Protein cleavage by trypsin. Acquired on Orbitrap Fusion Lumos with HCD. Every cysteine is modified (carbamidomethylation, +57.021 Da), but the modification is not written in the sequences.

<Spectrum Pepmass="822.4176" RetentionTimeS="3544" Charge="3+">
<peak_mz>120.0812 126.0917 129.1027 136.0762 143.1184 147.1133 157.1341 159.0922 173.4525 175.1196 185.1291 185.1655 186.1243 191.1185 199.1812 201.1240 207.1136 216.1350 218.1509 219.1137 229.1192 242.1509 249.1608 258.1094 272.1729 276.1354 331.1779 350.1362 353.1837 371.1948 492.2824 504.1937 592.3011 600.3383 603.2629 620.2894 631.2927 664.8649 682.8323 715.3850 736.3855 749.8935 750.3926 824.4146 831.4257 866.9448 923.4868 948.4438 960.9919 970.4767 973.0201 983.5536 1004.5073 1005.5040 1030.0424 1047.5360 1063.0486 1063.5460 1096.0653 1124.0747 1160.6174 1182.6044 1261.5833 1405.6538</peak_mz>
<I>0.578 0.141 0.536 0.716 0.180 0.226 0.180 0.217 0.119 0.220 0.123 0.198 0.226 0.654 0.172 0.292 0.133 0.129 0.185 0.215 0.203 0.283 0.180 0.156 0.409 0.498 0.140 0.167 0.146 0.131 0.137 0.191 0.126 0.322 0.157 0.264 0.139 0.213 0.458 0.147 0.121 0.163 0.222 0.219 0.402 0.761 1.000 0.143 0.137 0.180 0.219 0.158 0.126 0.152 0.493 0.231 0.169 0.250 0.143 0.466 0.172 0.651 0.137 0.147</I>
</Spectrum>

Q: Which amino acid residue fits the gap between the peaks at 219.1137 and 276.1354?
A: Taking the difference yields 57.0217, in agreement with glycine (G), residue mass 57.0215.

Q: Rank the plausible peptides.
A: AFGMNVIAYTSKPQDELPEGVAK - 99%

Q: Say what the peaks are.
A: y(17)^2 at 923.49, y(16)^2 at 866.94, immonium Y at 136.08, a(2) at 191.12, y(11) at 1182.60, immonium F at 120.08, y(1)-H2O at 129.10, b(3) at 276.14, y(19)^2 at 1030.04, y(21)^2 at 1124.07, y(15)^2 at 831.43, y(6) at 600.34, y(2)-NH3 at 201.12, b(6) at 620.29, y(1) at 147.11, y(14)^2 iso1 at 750.39, y(18)^2 at 973.02, b(2) at 219.11, b(5)-NH3 at 504.19, y(2) at 218.15, internal IA-CO at 157.13, y(14)^2 at 749.89, b(6)-NH3 at 603.26, internal SK at 216.14, internal IA at 185.13

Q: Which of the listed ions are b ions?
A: b2, b3 and b6.

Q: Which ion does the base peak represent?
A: The ion y(17)^2 gives the peak at m/z 923.4868; it corresponds to the last 17 residues (IAYTSKPQDELPEGVAK), charge 2+.